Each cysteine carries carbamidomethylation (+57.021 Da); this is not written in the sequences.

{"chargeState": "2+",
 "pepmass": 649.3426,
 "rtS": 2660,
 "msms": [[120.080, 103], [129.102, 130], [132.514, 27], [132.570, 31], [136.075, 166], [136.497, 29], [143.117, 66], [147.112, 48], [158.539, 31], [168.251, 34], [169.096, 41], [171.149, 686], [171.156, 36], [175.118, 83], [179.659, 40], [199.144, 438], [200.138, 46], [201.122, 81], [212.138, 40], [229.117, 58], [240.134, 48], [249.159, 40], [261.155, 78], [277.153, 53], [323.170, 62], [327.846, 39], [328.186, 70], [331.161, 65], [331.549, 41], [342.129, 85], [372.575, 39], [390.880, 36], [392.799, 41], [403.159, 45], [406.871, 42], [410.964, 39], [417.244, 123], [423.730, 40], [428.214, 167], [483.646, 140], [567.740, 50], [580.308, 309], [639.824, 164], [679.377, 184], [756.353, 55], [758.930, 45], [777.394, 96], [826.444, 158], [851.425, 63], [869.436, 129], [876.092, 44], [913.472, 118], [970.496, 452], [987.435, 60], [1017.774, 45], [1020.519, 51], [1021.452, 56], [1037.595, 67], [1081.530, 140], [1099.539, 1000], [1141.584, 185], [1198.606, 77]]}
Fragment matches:
| m/z | ion |
|---|---|
| 147.112 | y1 |
| 261.155 | y3 |
| 417.244 | y4 |
| 580.308 | y5 |
| 679.377 | y6 |
| 826.444 | y7 |
| 913.472 | y8 |
| 970.496 | y9 |
| 1099.539 | y10 |
| 1198.606 | y11 |
| 199.144 | b2 |
| 328.186 | b3 |
| 129.102 | y1-H2O |
| 1081.530 | y10-H2O |
| 171.149 | a2 |
| 201.122 | VE-CO internal |
| 229.117 | VE internal |
| 120.080 | Imm-F |
| 136.075 | Imm-Y |
Candidate sequences: {"VVEGSFVYK(+27.99)GGK": 0.90}
Mods: formylation on K9
Formula: C60H92N14O18
Calculated mass: 1296.6714 Da
Precursor error: -0.6 ppm
Bonds covered: 10 of 11
Protein match: Rab GDP dissociation inhibitor alpha (GDI1, P31150)
Residues: 104-115
Observed mass: 1296.671 Da

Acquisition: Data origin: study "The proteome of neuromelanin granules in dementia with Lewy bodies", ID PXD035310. Sample species: Homo sapiens. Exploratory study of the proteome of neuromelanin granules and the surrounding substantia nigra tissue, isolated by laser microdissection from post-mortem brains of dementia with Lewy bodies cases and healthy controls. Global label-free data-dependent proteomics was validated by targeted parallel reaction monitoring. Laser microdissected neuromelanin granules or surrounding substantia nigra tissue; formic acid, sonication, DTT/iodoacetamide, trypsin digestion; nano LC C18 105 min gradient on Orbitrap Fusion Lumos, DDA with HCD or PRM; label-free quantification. The digest was prepared with trypsin. Spectra were acquired by HCD fragmentation; the instrument was Orbitrap Fusion Lumos.